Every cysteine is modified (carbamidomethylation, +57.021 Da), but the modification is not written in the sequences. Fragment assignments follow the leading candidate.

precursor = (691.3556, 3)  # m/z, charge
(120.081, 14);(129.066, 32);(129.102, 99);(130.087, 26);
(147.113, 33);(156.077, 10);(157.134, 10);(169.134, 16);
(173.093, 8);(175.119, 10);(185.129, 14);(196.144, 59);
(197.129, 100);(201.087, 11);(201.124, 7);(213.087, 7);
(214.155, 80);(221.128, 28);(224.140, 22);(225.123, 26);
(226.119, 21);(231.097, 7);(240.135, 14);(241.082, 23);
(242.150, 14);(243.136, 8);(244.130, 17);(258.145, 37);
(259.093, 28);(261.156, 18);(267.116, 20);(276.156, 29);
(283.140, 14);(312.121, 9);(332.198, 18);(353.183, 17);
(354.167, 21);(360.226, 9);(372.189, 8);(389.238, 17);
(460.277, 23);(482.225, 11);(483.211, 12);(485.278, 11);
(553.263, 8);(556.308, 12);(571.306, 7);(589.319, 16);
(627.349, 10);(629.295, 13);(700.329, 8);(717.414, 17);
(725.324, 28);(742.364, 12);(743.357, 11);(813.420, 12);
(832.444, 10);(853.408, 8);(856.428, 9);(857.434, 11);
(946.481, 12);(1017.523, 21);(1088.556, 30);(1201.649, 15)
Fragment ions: 147.113 y1 +K, 276.156 y2 +E, 389.238 y3 +I, 460.277 y4 +A, 589.319 y5 +E, 717.414 y6 +K, 832.444 y7 +D, 946.481 y8 +N, 1017.523 y9 +A, 1088.556 y10 +A, 1201.649 y11 +L, 242.150 b2 +QI, 129.102 y1-H2O, 130.087 y1-NH3, 258.145 y2-H2O, 571.306 y5-H2O, 224.140 b2-H2O, 225.123 b2-NH3, 353.183 b3-H2O, 354.167 b3-NH3, 482.225 b4-H2O, 483.211 b4-NH3, 553.263 b5-H2O, 853.408 b8-H2O, 214.155 a2, 129.066 internal AG, 157.134 internal LA-CO, 173.093 internal EA-CO, 185.129 internal LA, 201.087 internal EA, 231.097 internal EE-CO, 241.082 internal EE-H2O, 243.136 internal IE, 244.130 internal DK, 259.093 internal EE, 372.189 internal AGDK
Assignment: QIEEAGDKLAANDKEAIEK 99%
Mods: none; Theoretical neutral mass: 2071.0433 Da; Explained intensity: 60%; Cleavages seen: 12 of 18; From protein: Chaperone protein DnaK (dnaK, B4F2V5); Position in protein: 549-567; Order not shown by the fragments: Q1-I2, E3-K8

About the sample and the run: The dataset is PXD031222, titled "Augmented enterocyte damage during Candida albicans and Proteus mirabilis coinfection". Species in the dataset: Candida albicans and Proteus mirabilis HI4320. Conditions of this sample: strain: HI4320; medium: KBM cell culture medium; treatment: none (unconditioned medium); time: 5 h. Proteolysis was carried out with trypsin. The data come from Q Exactive HF.